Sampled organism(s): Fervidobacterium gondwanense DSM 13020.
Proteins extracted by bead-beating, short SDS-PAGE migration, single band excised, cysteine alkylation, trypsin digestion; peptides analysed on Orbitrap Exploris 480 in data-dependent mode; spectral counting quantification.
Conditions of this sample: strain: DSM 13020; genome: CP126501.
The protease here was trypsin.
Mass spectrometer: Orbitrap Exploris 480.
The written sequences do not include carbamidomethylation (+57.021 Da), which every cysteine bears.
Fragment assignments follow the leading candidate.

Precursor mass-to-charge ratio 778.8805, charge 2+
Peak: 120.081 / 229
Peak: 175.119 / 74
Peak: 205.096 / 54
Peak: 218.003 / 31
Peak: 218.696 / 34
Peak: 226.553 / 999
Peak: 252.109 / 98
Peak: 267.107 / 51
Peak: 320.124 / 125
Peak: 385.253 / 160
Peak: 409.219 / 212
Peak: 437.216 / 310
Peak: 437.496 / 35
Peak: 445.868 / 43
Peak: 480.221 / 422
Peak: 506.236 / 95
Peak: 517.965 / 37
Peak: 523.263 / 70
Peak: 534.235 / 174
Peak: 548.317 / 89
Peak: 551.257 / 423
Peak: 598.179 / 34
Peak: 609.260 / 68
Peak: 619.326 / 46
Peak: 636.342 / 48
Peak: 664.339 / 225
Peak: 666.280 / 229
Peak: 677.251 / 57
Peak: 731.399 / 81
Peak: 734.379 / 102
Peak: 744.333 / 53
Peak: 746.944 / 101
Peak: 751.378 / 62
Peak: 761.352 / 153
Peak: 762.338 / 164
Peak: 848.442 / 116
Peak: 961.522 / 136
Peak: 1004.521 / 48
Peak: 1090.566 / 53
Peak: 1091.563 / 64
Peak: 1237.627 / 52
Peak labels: 120.08: immonium F, 175.12: y1, 205.10: b2, 320.12: b3, 385.25: y3, 548.32: y4, 619.33: y9²⁺, 848.44: y6, 961.52: y7, 1090.57: y8, 1091.56: y8 M+1, 1237.63: y9
Suggested sequence: FGDFELNWYPLR
Estimated confidence: 0.99
Alternatives: none in contention
Mods: none | Precursor error: +0.3 ppm | Matched intensity: 21% | Bond coverage: 8 of 11 | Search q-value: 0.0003 | From protein: Beta-glucosidase/6-phospho-beta-glucosidase/beta-galactosidase (SAMN02745226_00405, A0A1M7S144) | Species: Fervidobacterium gondwanense | Precursor neutral mass: 1555.746 Da